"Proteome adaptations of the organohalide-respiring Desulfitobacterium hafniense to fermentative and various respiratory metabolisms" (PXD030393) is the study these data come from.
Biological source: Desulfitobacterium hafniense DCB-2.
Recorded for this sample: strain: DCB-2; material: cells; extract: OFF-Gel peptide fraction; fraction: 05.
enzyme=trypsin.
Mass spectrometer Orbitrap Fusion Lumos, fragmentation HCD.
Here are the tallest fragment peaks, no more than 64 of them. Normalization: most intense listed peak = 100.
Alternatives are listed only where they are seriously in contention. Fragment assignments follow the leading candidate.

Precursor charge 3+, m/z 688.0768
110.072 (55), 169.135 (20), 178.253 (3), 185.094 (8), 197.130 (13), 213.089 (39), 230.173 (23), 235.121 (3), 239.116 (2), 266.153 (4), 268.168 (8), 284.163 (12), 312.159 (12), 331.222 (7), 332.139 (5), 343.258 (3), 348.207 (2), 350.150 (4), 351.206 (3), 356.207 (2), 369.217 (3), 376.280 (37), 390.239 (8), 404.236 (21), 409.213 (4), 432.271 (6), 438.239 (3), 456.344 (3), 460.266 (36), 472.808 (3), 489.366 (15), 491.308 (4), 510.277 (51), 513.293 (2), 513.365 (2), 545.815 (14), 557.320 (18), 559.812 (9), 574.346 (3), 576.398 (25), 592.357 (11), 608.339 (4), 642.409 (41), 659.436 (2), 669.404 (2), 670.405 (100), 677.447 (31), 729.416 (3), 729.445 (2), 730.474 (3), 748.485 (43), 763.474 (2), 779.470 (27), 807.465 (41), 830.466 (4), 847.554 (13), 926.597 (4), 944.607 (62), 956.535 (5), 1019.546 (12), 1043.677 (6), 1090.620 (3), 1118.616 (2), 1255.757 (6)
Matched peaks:
110.072  imm H
169.135  int(VP-CO)
185.094  int(PD-CO)
197.130  int(VP)
213.089  int(PD)
230.173  tag ion
235.121  int(HP)
268.168  int(PVA)
312.159  int(PDV)
331.222  b1+
348.207  int(PLH)
350.150  int(HPD)
369.217  int(PVAT)
376.280  y1+
404.236  b5++
409.213  int(PDVP)
432.271  a2+
460.266  b2+
472.808  y7++
489.366  y2+
510.277  b7++
557.320  b3+
559.812  b8++
576.398  y3+
608.339  b9++
642.409  a4+
659.436  y4-H2O+
670.405  b4+
677.447  y4+
730.474  y5-H2O+
748.485  y5+
779.470  a5+
807.465  b5+
847.554  y6+
926.597  y7-H2O+
944.607  y7+
1019.546  b7+
1043.677  y8+
1090.620  a8+
1118.616  b8+
1255.757  y10+
Proposed peptide: [+229.1629]-TEPLHPDVPVATSIK[+229.1629]
Match confidence: 99%
Elemental formula: C88[13C]8H158N20[15N]2O27
Precursor mass error: +10.2 ppm
Bonds covered: 13 of 14
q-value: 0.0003
Protein match: Arylsulfotransferase (Dhaf_3734, B8FRJ0)
Position in protein: 117-131
Organism: Desulfitobacterium hafniense
Residues whose order the peaks leave open: P6-D7